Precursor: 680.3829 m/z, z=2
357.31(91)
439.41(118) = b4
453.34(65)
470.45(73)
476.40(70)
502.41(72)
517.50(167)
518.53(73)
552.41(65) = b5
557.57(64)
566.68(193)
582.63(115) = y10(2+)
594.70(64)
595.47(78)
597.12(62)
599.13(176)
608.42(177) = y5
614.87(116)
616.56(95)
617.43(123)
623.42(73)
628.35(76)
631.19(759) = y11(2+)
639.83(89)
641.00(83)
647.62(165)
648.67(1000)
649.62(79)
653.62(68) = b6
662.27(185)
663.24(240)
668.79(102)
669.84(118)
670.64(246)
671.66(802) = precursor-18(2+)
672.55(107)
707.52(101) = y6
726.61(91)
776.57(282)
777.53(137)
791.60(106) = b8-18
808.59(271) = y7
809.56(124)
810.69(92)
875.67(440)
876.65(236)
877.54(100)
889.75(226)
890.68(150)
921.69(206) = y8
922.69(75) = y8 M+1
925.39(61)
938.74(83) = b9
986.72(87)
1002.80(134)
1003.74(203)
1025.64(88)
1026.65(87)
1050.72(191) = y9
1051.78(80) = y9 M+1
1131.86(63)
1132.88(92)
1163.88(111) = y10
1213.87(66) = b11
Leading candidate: VPIEITVGEM(ox)KK
Confidence: confident
Theoretical neutral mass: 1358.7479 Da
Cleavages seen: 9 of 11
Order taken from the database: G8-E9, M10-K11

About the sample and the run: In terms of species, the sample is from Selaginella moellendorffii. Conditions of this sample: run type: fraction series; material: green tissue; extract: native protein extract, size exclusion chromatography; fraction: SEC fraction 26. The proteins underwent trypsin digestion. Measured on Orbitrap Fusion Lumos. Fragments were measured at unit resolution, so match them within 0.5 m/z.